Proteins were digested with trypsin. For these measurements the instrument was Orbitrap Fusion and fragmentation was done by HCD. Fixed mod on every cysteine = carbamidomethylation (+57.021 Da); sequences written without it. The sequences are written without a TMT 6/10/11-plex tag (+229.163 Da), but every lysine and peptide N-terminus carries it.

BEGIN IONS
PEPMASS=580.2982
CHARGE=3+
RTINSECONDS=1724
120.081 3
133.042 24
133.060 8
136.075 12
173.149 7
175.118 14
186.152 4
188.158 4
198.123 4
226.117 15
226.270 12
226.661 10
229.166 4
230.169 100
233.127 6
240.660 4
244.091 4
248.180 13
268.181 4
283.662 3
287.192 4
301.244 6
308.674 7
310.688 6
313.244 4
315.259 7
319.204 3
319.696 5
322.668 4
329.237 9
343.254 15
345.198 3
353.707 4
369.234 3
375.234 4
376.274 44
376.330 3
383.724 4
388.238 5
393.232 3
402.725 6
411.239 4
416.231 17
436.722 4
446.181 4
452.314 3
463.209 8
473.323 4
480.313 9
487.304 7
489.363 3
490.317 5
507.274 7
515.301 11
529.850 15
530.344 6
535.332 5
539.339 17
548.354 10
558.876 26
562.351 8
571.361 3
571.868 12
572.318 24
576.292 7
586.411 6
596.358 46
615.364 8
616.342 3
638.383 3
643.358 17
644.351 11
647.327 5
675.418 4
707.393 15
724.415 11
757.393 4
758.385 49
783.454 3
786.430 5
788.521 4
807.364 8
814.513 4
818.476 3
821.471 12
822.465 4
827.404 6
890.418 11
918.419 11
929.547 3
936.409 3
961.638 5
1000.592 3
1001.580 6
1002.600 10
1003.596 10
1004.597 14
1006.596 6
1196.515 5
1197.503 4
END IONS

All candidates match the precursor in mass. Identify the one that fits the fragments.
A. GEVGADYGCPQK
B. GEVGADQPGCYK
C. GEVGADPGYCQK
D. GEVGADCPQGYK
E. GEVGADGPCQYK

Option D. Counting the matched b and y ions gives 7 for A, 8 for B, 7 for C, 13 for D and 8 for E.

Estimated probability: 99%
Explained peaks:
| m/z | ion |
|---|---|
| 376.274 | y1 |
| 539.339 | y2 |
| 596.358 | y3 |
| 724.415 | y4 |
| 821.471 | y5 |
| 411.239 | y5(2+) |
| 287.192 | b1 |
| 416.231 | b2 |
| 515.301 | b3 |
| 572.318 | b4 |
| 643.358 | b5 |
| 758.385 | b6 |
| 918.419 | b7 |
| 707.393 | y4-NH3 |
| 402.725 | y5-NH3(2+) |
| 388.238 | a2 |
| 487.304 | a3 |
| 615.364 | a5 |
| 890.418 | a7 |
| 244.091 | int GAD |
| 133.042 | Imm-C(cam) |
| 136.075 | Imm-Y |
| 230.169 | tag ion |